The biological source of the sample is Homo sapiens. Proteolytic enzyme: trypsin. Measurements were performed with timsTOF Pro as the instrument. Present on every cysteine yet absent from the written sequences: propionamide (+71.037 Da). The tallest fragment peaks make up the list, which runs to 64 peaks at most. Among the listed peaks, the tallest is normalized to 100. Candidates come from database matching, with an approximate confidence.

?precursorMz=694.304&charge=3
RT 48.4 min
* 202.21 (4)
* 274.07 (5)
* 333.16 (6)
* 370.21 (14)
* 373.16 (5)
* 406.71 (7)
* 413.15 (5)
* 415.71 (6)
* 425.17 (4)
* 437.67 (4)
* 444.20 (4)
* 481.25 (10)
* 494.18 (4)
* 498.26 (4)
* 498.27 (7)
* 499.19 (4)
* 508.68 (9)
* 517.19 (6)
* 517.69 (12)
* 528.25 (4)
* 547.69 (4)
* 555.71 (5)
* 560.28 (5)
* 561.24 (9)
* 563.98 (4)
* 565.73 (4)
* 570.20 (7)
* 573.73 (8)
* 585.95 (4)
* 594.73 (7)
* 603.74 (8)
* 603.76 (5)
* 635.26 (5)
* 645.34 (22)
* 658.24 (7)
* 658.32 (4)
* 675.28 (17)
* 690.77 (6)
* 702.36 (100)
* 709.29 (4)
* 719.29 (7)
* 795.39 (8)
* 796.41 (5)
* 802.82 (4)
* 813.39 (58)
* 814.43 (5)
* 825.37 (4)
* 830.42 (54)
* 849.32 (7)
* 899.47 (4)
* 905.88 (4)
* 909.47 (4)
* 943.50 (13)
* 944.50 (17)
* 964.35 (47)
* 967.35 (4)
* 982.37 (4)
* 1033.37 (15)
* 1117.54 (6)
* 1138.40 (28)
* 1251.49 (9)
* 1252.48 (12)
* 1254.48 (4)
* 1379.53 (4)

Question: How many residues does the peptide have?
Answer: Residues: 16.

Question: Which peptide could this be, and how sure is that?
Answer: KECENCDCLQGFQLTH (confident, 99%)

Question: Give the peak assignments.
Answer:
- internal QGF, 333.16
- y3, 370.21
- y7-H2O^2, 406.71
- y7^2, 415.71
- b6^2, 425.17
- y4-NH3, 481.25
- y4, 498.27
- b4, 561.24
- y5, 645.34
- b5-NH3, 658.24
- b5, 675.28
- y6, 702.36
- y7-NH3, 813.39
- y13^2, 825.37
- y7, 830.42
- b6, 849.32
- y8, 943.50
- b7, 964.35
- y9, 1117.54
- b8, 1138.40
- b9, 1251.49
- b10, 1379.53

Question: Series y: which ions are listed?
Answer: y3, y4, y5, y6, y7, y8, y9 and y13.

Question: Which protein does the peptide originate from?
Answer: Tubulin beta-3 chain (TUBB3, Q13509), residues 122 to 137.

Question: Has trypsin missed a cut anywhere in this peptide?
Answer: 1, after K1.